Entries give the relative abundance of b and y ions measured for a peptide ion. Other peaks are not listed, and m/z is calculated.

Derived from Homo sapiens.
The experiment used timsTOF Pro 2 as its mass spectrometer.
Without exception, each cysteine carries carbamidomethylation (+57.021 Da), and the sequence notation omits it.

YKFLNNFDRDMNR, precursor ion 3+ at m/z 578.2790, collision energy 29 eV
292.166 -- 15.7 "b2"
346.169 -- 7.9 "y5 2+"
403.682 -- 19.6 "y6 2+"
420.202 -- 24.3 "y3"
439.234 -- 13.2 "b3"
477.217 -- 3.6 "y7 2+"
591.259 -- 36.1 "y9 2+"
647.802 -- 23.9 "y10 2+"
691.330 -- 3.9 "y5"
721.336 -- 100.0 "y11 2+"
722.838 -- 29.6 "b11 2+"
785.383 -- 18.9 "y12 2+"

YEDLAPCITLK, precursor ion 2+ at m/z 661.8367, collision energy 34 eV
293.113 -- 40.2 "b2"
361.245 -- 100.0 "y3"
408.140 -- 73.9 "b3"
474.329 -- 10.9 "y4"
634.359 -- 12.0 "y5"
731.412 -- 59.8 "y6"
802.449 -- 45.7 "y7"
915.533 -- 12.0 "y8"
1030.560 -- 14.1 "y9"
1159.603 -- 28.3 "y10"

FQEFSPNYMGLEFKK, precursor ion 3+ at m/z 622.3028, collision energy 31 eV
276.134 -- 65.7 "b2"
405.177 -- 9.5 "b3"
422.276 -- 57.1 "y3"
551.319 -- 25.7 "y4"
613.816 -- 100.0 "y10 2+"
639.277 -- 9.5 "b5"
657.332 -- 81.9 "y11 2+"
664.403 -- 39.0 "y5"
721.424 -- 56.2 "y6"
850.373 -- 10.5 "b7"
852.465 -- 52.4 "y7"
1015.528 -- 28.6 "y8"
1226.624 -- 10.5 "y10"

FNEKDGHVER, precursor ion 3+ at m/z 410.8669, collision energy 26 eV
304.162 -- 84.4 "y2"
356.672 -- 95.4 "y6 2+"
403.230 -- 43.1 "y3"
420.720 -- 44.9 "y7 2+"
540.289 -- 68.8 "y4"
597.310 -- 85.3 "y5"
634.283 -- 9.2 "b5"
691.305 -- 30.3 "b6"
712.337 -- 100.0 "y6"
969.475 -- 24.8 "y8"

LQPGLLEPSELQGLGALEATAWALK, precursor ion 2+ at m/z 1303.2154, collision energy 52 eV
396.224 -- 54.1 "b4"
509.308 -- 25.5 "b5"
517.313 -- 25.5 "y4"
588.350 -- 31.6 "y5"
622.392 -- 100.0 "b6"
689.398 -- 56.1 "y6"
751.435 -- 43.9 "b7"
889.478 -- 60.2 "y8"
1064.562 -- 30.6 "b10"
1300.726 -- 11.2 "y13"
1305.705 -- 20.4 "b12"

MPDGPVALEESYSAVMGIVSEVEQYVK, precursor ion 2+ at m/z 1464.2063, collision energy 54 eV
537.303 -- 15.5 "y4"
781.391 -- 62.0 "b8"
1080.557 -- 69.0 "y9"
1126.509 -- 15.5 "b11"
1250.663 -- 73.2 "y11"
1381.703 -- 31.0 "y12"
1447.641 -- 100.0 "b14"
1480.772 -- 14.1 "y13"
1546.709 -- 15.5 "b15"
1551.809 -- 32.4 "y14"
1638.841 -- 16.9 "y15"

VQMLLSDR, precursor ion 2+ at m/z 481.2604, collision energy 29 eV
290.146 -- 25.5 "y2"
359.175 -- 11.2 "b3"
377.178 -- 28.2 "y3"
490.262 -- 33.5 "y4"
585.343 -- 24.5 "b5"
603.346 -- 100.0 "y5"
734.387 -- 53.2 "y6"
862.445 -- 37.2 "y7"

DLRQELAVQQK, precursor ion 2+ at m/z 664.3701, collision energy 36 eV
502.298 -- 66.2 "y4"
513.278 -- 45.6 "b4"
642.321 -- 86.8 "b5"
686.420 -- 32.3 "y6"
755.405 -- 39.7 "b6"
815.462 -- 67.6 "y7"
826.442 -- 33.8 "b7"
925.510 -- 70.6 "b8"
943.521 -- 100.0 "y8"
1053.569 -- 14.7 "b9"